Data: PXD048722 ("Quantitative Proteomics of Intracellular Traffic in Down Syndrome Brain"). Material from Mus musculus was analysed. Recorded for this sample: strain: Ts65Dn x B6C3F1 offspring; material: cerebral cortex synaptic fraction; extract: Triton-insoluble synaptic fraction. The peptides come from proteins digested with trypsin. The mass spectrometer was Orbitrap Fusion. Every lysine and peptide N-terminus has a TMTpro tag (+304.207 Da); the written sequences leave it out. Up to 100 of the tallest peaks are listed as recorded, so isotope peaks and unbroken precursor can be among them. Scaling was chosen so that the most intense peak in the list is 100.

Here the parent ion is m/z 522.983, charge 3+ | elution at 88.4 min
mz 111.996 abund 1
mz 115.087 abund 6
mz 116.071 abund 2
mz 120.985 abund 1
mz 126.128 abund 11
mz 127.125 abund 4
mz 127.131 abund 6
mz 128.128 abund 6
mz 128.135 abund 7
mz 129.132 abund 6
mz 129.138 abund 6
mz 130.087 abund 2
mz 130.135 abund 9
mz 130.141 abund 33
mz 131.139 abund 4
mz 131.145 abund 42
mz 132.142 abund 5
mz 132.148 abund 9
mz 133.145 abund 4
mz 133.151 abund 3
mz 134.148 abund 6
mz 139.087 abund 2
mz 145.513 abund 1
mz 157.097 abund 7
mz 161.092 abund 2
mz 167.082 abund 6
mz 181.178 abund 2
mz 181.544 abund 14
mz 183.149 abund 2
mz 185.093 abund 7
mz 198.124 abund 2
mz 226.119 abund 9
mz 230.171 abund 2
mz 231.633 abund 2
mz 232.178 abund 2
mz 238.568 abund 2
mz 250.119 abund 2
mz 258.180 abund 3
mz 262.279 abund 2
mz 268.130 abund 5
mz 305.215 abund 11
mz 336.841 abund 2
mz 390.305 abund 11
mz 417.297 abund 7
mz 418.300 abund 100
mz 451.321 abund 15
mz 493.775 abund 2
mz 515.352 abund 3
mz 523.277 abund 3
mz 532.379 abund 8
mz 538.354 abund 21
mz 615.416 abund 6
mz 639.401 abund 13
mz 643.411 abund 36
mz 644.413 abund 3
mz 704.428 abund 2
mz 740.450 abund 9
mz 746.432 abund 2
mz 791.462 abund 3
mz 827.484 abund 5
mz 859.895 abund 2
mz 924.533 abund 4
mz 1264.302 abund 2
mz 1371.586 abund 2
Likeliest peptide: LPQPSTTSK (firm)
Modified residues: only the fixed ones; Calculated monoisotopic mass: 1565.9274 Da; Source protein: Zinc finger C2HC domain-containing protein 1A (Zc2hc1a, Q8BJH1); Stretches of unproven order: P4-T6
Ions assigned: 126.13 -> tag reporter, 127.13 -> tag reporter, 127.13 -> tag reporter, 128.13 -> tag reporter, 128.14 -> tag reporter, 129.13 -> tag reporter, 129.14 -> tag reporter, 130.14 -> tag reporter, 130.14 -> tag reporter, 131.14 -> tag reporter, 131.15 -> tag reporter, 132.14 -> tag reporter, 132.15 -> tag reporter, 133.15 -> tag reporter, 133.15 -> tag reporter, 134.15 -> tag reporter, 157.10 -> internal PS-CO, 167.08 -> internal PS-H2O, 185.09 -> internal PS, 198.12 -> internal PQ-CO, 226.12 -> internal PQ, 305.22 -> cleaved tag, 390.31 -> a1+, 418.30 -> b1+, 451.32 -> y1+, 515.35 -> b2+, 538.35 -> y2+, 615.42 -> a3+, 639.40 -> y3+, 643.41 -> b3+, 644.41 -> b3+ isotope, 924.53 -> y6+